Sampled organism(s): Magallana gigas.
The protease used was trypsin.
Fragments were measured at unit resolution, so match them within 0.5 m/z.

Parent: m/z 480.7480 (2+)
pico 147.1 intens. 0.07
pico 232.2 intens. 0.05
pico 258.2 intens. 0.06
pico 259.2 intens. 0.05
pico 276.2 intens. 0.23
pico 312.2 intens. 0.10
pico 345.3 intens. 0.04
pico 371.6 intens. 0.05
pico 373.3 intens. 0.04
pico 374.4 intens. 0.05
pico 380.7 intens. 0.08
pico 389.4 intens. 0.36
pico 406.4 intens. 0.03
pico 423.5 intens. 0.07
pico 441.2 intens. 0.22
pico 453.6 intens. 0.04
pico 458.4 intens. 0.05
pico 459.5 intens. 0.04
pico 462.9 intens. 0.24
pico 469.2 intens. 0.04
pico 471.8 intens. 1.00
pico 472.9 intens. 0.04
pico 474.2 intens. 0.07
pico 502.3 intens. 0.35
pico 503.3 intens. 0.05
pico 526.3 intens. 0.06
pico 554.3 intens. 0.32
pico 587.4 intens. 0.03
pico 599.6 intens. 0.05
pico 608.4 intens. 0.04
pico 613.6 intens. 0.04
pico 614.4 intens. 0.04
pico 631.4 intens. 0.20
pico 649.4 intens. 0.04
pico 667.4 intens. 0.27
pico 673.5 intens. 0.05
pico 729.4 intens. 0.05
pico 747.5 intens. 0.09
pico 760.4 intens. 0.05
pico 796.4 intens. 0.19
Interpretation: EAEELLEK (possible, 50%); alternatively EAEEIIEK (possible, 50%)
The sequence fits with Ile and with Leu.
Neutral mass: 959.481 Da
Annotation (top candidate):
147.1 y1
258.2 y2-H2O
276.2 y2
312.2 b3-H2O
380.7 y6^2
389.4 y3
441.2 b4-H2O
471.8 precursor-H2O^2
502.3 y4
503.3 y4 isotope
554.3 b5-H2O
614.4 y5-NH3
631.4 y5
667.4 b6-H2O
760.4 y6
796.4 b7-H2O